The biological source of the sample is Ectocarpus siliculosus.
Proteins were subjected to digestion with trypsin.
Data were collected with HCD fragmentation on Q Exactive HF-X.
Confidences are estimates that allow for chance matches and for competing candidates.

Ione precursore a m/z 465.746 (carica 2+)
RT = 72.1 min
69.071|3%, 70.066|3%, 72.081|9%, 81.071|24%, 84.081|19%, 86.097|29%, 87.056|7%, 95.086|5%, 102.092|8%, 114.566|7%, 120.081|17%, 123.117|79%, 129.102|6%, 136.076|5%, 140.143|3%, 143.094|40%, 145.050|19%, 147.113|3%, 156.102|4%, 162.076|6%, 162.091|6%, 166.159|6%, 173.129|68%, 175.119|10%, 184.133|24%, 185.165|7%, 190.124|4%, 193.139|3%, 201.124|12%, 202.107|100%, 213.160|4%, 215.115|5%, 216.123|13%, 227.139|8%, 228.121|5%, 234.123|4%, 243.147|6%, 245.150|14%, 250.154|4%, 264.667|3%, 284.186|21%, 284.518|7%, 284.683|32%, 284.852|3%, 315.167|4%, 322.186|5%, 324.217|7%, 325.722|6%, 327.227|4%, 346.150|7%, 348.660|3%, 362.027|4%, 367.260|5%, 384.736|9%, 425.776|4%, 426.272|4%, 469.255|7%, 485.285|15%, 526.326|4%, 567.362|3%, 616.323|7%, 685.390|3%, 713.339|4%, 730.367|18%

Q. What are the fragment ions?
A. 175.119: y1, 322.186: y2, 469.255: y3, 616.323: y4, 730.367: y5, 201.124: b2, 315.167: b3, 713.339: y5-NH3, 173.129: a2, 86.097: imm. L/I, 87.056: imm. N, 120.081: imm. F

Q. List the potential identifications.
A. SLNFFFR, probability 99%

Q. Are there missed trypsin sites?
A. Missed cleavages: none.

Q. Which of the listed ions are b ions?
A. b2 and b3.